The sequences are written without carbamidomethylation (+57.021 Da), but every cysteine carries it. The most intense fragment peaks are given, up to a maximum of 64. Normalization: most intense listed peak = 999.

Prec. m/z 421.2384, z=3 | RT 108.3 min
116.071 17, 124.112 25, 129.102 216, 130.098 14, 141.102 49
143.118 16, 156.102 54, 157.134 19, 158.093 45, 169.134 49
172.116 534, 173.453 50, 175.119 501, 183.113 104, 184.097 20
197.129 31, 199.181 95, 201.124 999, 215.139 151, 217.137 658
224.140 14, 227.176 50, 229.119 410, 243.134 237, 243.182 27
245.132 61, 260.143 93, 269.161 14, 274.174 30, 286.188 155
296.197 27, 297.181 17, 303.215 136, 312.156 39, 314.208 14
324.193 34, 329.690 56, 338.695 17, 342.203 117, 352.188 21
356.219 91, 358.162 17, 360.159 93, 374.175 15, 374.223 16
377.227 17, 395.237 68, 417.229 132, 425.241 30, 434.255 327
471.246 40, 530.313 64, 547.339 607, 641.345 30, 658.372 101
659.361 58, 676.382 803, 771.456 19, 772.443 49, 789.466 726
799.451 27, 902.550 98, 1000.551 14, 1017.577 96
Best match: MLDILEIMKR - secure
Modifications: none
Elemental formula: C55H100N14O15S2
Theoretical neutral mass: 1260.6934 Da
Mass error: -0.0 ppm
Backbone bonds with an ion: 8 of 9
Species: Fusobacterium nucleatum
Order not fixed by the main ion series: M1-L2
Ions assigned:
int LD-CO 201.12
y5+ 676.38
y6+ 789.47
a2+ 217.14
y4+ 547.34
y1+ 175.12
int LD 229.12
y3+ 434.26
int LE 243.13
y2-NH3+ 286.19
int LE-CO 215.14
y2+ 303.22
y3-NH3+ 417.23
int LDI 342.20
y5-H2O+ 658.37
y7+ 902.55
y8+ 1017.58
int IL-CO 199.18
b3+ 360.16
int MK 260.14
int ILE 356.22
y6++ 395.24
y4-NH3+ 530.31
b2+ 245.13
y5-NH3+ 659.36
y5-H2O++ 329.69
int IL 227.18
y6-NH3+ 772.44
y1-NH3+ 158.09
int DILE 471.25
y4++ 274.17
y6-H2O+ 771.46
y5++ 338.70
int EIM 374.18
y8-NH3+ 1000.55

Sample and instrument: The material is from Fusobacterium nucleatum subsp. nucleatum ATCC 23726. The enzyme used for digestion was trypsin. MS instrument: Orbitrap Fusion | fragmentation: HCD.